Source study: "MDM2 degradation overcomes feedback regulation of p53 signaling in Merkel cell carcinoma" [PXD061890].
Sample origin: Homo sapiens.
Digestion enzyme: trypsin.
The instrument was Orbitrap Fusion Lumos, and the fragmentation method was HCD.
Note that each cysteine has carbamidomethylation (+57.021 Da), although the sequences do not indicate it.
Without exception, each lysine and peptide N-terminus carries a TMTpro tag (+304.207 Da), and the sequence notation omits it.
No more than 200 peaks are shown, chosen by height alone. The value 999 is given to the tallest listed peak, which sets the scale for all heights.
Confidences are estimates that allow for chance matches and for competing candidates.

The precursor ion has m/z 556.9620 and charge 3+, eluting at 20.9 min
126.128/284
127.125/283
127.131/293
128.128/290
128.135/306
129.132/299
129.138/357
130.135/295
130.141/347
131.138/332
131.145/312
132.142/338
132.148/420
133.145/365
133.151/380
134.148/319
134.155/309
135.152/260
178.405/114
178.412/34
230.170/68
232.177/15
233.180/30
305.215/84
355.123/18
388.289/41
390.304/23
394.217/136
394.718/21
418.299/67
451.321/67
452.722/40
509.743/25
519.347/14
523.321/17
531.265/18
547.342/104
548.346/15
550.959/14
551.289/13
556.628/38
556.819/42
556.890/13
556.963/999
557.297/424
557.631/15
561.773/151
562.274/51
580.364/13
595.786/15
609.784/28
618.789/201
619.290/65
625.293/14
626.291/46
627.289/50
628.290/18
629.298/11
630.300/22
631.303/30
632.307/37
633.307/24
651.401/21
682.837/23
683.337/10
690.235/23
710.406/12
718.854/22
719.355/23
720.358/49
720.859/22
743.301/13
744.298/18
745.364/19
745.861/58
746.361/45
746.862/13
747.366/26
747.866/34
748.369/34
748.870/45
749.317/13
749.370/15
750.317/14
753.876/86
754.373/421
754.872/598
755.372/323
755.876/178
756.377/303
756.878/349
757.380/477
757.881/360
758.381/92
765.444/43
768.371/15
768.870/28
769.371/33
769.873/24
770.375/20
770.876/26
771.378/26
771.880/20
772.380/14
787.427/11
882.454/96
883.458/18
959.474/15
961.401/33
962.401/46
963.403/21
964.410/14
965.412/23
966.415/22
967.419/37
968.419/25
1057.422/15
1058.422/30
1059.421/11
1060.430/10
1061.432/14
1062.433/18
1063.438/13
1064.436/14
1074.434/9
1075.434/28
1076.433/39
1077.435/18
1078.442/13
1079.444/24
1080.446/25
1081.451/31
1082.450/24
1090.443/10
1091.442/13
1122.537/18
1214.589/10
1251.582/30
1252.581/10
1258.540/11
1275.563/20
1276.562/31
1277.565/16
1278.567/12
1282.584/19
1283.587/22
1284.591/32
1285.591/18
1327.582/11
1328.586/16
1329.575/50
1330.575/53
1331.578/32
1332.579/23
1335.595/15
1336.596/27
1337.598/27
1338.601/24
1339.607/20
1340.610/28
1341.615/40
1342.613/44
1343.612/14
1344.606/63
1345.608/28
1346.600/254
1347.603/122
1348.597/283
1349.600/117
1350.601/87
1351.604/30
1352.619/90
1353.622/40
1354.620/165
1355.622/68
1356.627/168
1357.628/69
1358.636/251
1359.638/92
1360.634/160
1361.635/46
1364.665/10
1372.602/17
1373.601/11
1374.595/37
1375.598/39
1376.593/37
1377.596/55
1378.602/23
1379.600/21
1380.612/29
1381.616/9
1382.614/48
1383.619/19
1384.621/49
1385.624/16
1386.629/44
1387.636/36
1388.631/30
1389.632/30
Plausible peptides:
* LEYGDNAEK with a sodium ion in place of a proton (+21.982 Da) (unlocalised), probability 0.40
Precursor neutral mass: 1667.864 Da
Marked peaks: 556.963 p 3+, 557.297 p 3+ M+1, 132.148 tag reporter, 133.151 tag reporter, 133.145 tag reporter, 129.138 tag reporter, 130.141 tag reporter, 132.142 tag reporter, 131.138 tag reporter, 134.148 tag reporter, 131.145 tag reporter, 134.155 tag reporter, 128.135 tag reporter, 129.132 tag reporter, 130.135 tag reporter, 127.131 tag reporter, 128.128 tag reporter, 126.128 tag reporter, 127.125 tag reporter, 135.152 tag reporter, 561.773 y(7) 2+, 547.342 b(2), 305.215 cleaved tag, 418.299 b(1), 451.321 y(1), 562.274 y(7) 2+ M+1, 626.291 y(8) 2+, 765.444 y(4), 1251.582 y(8), 390.304 a(1), 651.401 y(3), 1122.537 y(7), 548.346 b(2) M+1, 959.474 y(6), 557.631 p 3+ M+2, 550.959 p-H2O 3+, 519.347 a(2), 580.364 y(2), 551.289 p-H2O 3+ M+1, 710.406 b(3), 1252.581 y(8) M+1